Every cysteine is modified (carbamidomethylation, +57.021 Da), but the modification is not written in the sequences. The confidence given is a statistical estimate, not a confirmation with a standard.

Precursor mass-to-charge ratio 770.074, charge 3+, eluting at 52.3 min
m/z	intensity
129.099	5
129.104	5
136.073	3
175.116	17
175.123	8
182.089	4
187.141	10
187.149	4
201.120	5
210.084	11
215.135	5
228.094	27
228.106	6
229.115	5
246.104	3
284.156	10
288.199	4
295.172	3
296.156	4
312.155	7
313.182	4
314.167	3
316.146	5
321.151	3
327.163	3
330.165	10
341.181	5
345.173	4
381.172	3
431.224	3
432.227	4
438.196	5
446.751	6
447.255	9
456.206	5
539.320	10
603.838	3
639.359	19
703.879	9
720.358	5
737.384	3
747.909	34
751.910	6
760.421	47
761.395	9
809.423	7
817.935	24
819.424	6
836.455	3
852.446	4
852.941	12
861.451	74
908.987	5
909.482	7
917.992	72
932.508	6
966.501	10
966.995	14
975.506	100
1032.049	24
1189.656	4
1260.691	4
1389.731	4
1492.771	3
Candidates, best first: {"GSTLDLSDLEAEKLVMFQRR": "confident"}
Calculated mass: 2307.1893 Da
Cleavages seen: 13 of 19
Fragment annotation:
129.099	5	none
129.104	5	none
136.073	3	none
175.116	17	y(1)
175.123	8	none
182.089	4	none
187.141	10	none
187.149	4	none
201.120	5	none
210.084	11	none
215.135	5	none
228.094	27	b(3)-H2O
228.106	6	none
229.115	5	none
246.104	3	b(3)
284.156	10	none
288.199	4	none
295.172	3	none
296.156	4	none
312.155	7	int(TLD-H2O)
313.182	4	none
314.167	3	none
316.146	5	none
321.151	3	none
327.163	3	none
330.165	10	int(TLD)
341.181	5	b(4)-H2O
345.173	4	none
381.172	3	none
431.224	3	none
432.227	4	none
438.196	5	none
446.751	6	none
447.255	9	none
456.206	5	b(5)-H2O
539.320	10	y(8) 2+
603.838	3	y(9) 2+
639.359	19	y(10) 2+
703.879	9	y(11) 2+
720.358	5	y(5)-NH3
737.384	3	y(5)
747.909	34	none
751.910	6	y(12)-NH3 2+
760.421	47	y(12) 2+
761.395	9	none
809.423	7	y(13)-NH3 2+
817.935	24	y(13) 2+
819.424	6	y(6)-NH3
836.455	3	y(6)
852.446	4	y(14)-H2O 2+
852.941	12	y(14)-NH3 2+
861.451	74	y(14) 2+
908.987	5	y(15)-H2O 2+
909.482	7	y(15)-NH3 2+
917.992	72	y(15) 2+
932.508	6	y(7)-NH3
966.501	10	y(16)-H2O 2+
966.995	14	y(16)-NH3 2+
975.506	100	y(16) 2+
1032.049	24	y(17) 2+
1189.656	4	y(9)-NH3
1260.691	4	y(10)-NH3
1389.731	4	y(11)-NH3
1492.771	3	none

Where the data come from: Species sampled: Homo sapiens. The proteins underwent trypsin digestion. The fragmentation method was HCD.